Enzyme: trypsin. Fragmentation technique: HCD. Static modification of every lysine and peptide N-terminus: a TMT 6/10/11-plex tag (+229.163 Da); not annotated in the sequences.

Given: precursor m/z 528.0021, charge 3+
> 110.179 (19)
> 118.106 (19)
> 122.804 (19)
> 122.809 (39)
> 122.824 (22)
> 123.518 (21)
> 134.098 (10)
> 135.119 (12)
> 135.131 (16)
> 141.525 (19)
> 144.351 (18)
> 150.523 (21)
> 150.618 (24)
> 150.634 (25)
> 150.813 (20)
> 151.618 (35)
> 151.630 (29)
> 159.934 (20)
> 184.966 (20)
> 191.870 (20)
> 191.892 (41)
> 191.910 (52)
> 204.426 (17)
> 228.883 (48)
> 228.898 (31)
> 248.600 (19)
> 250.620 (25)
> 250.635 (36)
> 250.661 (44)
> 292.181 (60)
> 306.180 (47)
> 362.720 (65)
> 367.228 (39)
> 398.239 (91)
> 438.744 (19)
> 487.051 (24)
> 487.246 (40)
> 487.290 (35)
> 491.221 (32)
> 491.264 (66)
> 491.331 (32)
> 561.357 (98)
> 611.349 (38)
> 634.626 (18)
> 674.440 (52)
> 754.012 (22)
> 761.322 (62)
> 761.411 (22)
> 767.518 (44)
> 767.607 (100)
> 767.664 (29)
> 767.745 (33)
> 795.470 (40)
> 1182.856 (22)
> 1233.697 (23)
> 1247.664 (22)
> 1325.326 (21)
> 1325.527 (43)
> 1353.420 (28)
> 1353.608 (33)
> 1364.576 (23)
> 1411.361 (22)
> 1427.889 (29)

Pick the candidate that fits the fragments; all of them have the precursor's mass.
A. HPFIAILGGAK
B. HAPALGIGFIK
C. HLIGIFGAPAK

A (HPFIAILGGAK).

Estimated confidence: firm, 99%
Marked peaks: 561.357 -> y4; 674.440 -> y5; 367.228 -> b1; 611.349 -> b3; 306.180 -> b3^2+; 362.720 -> b4^2+; 795.470 -> b5; 398.239 -> b5^2+